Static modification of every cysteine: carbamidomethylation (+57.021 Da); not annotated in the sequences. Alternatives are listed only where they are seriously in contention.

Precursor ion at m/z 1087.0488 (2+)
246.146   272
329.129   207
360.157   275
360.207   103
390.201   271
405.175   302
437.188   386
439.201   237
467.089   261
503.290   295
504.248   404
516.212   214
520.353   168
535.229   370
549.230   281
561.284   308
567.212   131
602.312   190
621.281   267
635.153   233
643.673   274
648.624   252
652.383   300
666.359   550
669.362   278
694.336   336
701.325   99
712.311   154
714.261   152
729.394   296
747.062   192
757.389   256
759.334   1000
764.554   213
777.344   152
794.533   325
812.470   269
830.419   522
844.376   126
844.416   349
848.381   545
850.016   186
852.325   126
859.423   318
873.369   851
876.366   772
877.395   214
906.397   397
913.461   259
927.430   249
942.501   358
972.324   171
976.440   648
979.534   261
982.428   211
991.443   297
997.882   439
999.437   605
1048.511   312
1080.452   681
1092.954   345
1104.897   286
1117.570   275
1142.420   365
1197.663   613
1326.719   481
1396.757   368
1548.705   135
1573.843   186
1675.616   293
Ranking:
  [Acetyl]-ATATM[Oxidation]ATAAGAAALLYYTLNR 90%
Mods: acetylation on the N-terminus and oxidation on M5
Molecular formula: C95H153N25O31S
Error: -2.5 ppm
Share of listed intensity explained: 21%
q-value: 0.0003
Explained peaks: 503.290 [y4], 516.212 [b5-H2O], 666.359 [y5], 759.334 [b8-H2O], 777.344 [b8], 848.381 [b9], 942.501 [y7], 976.440 [b11], 1197.663 [y10], 1396.757 [y13]

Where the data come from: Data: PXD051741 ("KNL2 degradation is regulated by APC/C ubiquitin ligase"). Source organism: Arabidopsis thaliana. The sample: extract: IgG bead affinity purification, in-gel tryptic digest. Cleavage enzyme: trypsin. Spectra from maXis.